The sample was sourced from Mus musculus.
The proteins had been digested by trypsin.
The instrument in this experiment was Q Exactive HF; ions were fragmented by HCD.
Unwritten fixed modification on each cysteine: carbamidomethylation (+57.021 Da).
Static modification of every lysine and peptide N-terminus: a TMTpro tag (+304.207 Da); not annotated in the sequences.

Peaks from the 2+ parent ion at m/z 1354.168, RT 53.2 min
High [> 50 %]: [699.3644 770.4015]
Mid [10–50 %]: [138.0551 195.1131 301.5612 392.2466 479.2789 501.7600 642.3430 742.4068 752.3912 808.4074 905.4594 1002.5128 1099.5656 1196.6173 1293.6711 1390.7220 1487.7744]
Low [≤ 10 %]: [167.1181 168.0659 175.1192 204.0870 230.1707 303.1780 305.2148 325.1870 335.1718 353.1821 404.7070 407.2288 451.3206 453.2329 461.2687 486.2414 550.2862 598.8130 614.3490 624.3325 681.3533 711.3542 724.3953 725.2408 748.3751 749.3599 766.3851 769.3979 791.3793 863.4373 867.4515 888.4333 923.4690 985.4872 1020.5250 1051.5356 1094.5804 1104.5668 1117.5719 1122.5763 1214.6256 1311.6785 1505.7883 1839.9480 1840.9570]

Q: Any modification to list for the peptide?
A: Yes - phosphorylation on S22.

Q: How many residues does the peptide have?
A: It has 24 residues.

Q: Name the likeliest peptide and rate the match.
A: {"SSYGAPPSAPPPPPPPPPQGGS[Phospho]QR": "very high"}

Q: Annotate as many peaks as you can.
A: 167.1181: internal-PP-28; 175.1192: y1; 195.1131: internal-PP; 303.1780: y2; 305.2148: tag ion; 353.1821: internal-APPS; 392.2466: b1; 461.2687: b2-18; 479.2789: b2; 486.2414: y5-98; 598.8130: y12-98^2; 614.3490: a3; 624.3325: b3-18; 642.3430: b3; 681.3533: b4-18; 699.3644: b4; 711.3542: y7-98; 742.4068: a5; 752.3912: b5-18; 770.4015: b5; 808.4074: y8-98; 867.4515: b6; 905.4594: y9-98; 1002.5128: y10-98; 1051.5356: b8; 1094.5804: a9; 1099.5656: y11-98; 1104.5668: b9-18; 1122.5763: b9; 1196.6173: y12-98; 1293.6711: y13-98; 1390.7220: y14-98; 1487.7744: y15-98; 1839.9480: y19-98; 1840.9570: y19-98 isotope

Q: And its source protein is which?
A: Transmembrane protein 121B (Tmem121b, Q99MX7), residues 527 to 550.